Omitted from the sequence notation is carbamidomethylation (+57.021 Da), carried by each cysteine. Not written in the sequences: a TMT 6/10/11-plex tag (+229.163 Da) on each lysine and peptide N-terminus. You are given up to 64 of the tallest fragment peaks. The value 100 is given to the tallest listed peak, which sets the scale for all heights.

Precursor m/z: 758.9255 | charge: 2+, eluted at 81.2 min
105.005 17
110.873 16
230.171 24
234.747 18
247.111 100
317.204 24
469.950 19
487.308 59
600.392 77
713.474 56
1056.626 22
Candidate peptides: {"SLGLIAGGTGITPM": "90%"}
Modified residues: only the fixed ones; Chemical formula: C64[13C]4H118N15[15N]O20S; Share of listed intensity explained: 84%; Bonds covered: 6 of 13; Protein match: NADH-cytochrome b5 reductase (cyb5r1, Q7ZVF8); Location: 177-190; Termini: one end was not made by the enzyme; Stretches of unproven order: L2-G3, A6-G10, I11-T12, P13-M14
Peak labels: 230.17 intact tag | 247.11 y(2) | 317.20 b(1) | 487.31 b(3) | 600.39 b(4) | 713.47 b(5) | 1056.63 b(10)

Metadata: The biological source of the sample is Danio rerio. Sample conditions: material: testis; time: 21 days exposure. Digestion: trypsin. Data acquired on Q Exactive.